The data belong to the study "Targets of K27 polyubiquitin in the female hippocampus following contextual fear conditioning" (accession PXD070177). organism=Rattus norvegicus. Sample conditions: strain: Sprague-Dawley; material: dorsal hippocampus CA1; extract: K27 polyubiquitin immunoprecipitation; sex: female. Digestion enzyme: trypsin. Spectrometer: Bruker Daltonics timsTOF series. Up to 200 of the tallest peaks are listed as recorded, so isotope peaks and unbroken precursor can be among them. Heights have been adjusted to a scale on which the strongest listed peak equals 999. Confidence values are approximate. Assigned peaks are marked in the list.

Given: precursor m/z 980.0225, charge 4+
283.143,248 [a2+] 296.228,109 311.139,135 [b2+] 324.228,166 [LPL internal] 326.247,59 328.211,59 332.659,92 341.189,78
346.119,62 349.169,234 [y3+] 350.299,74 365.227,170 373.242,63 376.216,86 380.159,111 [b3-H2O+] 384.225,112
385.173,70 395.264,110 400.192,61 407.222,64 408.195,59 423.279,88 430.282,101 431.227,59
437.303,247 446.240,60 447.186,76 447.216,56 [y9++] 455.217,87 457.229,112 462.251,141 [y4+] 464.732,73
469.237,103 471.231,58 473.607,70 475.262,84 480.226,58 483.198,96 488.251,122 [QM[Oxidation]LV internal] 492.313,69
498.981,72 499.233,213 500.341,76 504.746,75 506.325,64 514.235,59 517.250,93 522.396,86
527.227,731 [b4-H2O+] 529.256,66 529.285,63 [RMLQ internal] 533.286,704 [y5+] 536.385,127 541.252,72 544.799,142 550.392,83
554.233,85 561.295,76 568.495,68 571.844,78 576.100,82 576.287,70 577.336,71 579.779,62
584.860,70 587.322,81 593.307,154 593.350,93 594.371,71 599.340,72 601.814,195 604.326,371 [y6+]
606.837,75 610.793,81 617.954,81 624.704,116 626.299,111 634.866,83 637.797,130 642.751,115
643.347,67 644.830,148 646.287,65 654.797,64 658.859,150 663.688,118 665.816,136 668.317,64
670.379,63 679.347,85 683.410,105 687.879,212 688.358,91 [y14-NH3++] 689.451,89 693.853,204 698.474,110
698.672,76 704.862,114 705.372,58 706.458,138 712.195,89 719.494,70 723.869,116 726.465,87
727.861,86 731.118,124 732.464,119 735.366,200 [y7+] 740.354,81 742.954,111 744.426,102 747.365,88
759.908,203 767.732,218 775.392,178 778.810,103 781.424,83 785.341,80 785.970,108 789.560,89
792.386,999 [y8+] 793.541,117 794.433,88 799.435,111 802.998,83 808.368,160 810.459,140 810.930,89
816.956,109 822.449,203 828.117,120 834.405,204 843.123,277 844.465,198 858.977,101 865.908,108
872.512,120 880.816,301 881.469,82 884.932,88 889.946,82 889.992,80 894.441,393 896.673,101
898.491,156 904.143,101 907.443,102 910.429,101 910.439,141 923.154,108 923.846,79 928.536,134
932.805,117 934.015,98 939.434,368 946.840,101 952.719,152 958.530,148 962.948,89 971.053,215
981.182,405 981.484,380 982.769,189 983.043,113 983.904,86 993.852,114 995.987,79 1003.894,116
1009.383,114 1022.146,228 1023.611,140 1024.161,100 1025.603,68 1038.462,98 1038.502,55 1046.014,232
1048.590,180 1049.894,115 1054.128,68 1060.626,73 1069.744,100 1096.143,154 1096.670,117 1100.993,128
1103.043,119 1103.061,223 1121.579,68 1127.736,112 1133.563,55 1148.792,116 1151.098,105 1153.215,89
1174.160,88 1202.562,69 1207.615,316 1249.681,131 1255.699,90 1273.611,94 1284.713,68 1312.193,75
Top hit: YFSFPGELLM[Oxidation]RMLQM[Oxidation]LVLPLIISSLVTGMAALDSK
Confidence: very low
Close rivals: YFSFPGELLM[Oxidation]RM[Oxidation]LQMLVLPLIISSLVTGMAALDSK [very low]; YFSFPGELLMRM[Oxidation]LQM[Oxidation]LVLPLIISSLVTGMAALDSK [very low]
Measured neutral mass: 3916.061 Da